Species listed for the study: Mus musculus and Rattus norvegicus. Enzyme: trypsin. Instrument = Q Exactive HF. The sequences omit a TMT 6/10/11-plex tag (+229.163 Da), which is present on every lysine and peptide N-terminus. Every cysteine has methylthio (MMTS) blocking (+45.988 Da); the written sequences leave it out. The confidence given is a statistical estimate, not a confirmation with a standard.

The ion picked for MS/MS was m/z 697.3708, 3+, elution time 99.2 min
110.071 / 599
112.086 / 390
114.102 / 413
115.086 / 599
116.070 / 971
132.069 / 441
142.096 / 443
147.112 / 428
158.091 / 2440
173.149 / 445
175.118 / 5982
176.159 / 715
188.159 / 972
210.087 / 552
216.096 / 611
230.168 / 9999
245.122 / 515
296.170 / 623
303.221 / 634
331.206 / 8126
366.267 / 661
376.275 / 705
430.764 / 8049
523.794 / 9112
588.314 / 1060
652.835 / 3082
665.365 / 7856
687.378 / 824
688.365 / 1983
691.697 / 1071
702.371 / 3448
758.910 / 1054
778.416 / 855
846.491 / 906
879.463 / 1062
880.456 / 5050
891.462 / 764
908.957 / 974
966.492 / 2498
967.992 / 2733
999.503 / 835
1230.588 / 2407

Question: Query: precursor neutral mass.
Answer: The m/z less the proton mass (1.00728), all multiplied by 3, is 2089.091 Da.

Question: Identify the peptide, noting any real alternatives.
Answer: TKGDADEEVIQDGVR
Certainty: 99%

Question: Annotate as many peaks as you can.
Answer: 112.086 [immonium R-NH3]; 158.091 [y1-NH3]; 175.118 [y1]; 230.168 [whole tag]; 303.221 [a1]; 331.206 [y3]; 430.764 [b4(2+)]; 523.794 [b6(2+)]; 588.314 [b7(2+)]; 652.835 [b8(2+)]; 687.378 [y6]; 691.697 [precursor-NH3(3+)]; 702.371 [b9(2+)]; 758.910 [b10(2+)]; 880.456 [b12(2+)]; 908.957 [b13(2+)]; 1230.588 [y11]